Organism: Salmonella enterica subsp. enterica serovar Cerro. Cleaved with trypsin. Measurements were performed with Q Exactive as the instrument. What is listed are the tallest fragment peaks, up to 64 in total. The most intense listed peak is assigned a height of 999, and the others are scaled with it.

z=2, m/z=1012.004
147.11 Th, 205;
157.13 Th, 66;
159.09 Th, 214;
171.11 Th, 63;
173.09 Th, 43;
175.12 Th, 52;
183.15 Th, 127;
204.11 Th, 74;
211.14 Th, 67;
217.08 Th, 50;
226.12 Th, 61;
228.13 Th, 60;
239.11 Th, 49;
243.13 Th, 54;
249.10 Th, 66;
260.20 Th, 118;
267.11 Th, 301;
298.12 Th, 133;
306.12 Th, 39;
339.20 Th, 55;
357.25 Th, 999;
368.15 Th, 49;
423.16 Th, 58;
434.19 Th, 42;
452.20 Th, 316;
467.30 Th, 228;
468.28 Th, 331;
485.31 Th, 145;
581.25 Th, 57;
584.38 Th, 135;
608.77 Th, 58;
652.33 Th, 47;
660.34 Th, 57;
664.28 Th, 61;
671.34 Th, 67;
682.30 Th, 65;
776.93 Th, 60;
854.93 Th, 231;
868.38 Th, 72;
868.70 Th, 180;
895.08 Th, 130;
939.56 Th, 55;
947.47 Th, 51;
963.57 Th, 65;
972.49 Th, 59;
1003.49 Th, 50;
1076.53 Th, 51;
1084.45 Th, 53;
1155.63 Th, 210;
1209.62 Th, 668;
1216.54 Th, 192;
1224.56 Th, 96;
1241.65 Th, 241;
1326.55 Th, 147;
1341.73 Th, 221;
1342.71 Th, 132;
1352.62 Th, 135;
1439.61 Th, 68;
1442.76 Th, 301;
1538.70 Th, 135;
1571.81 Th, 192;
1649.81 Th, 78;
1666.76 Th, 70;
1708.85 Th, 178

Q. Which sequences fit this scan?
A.
- WQHETWSEQNIVQPLK | near certain, 99%

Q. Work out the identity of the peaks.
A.
147.11,y(1)
159.09,Imm-W
183.15,PL-CO internal
211.14,PL internal
217.08,SE internal
226.12,QP internal
228.13,NI internal
239.11,HE-CO internal
249.10,HE-H2O internal
260.20,y(2)
267.11,HE internal
298.12,b(2)-NH3
339.20,QPL internal
357.25,y(3)
368.15,HET internal
434.19,b(3)-H2O
452.20,b(3)
467.30,y(4)-H2O
468.28,y(4)-NH3
485.31,y(4)
581.25,b(4)
584.38,y(5)
664.28,b(5)-H2O
682.30,b(5)
854.93,y(14)++
939.56,y(8)
1003.49,p-NH3++
1084.45,b(8)
1155.63,y(10)
1326.55,b(10)
1442.76,y(12)
1538.70,b(12)
1571.81,y(13)
1666.76,b(13)
1708.85,y(14)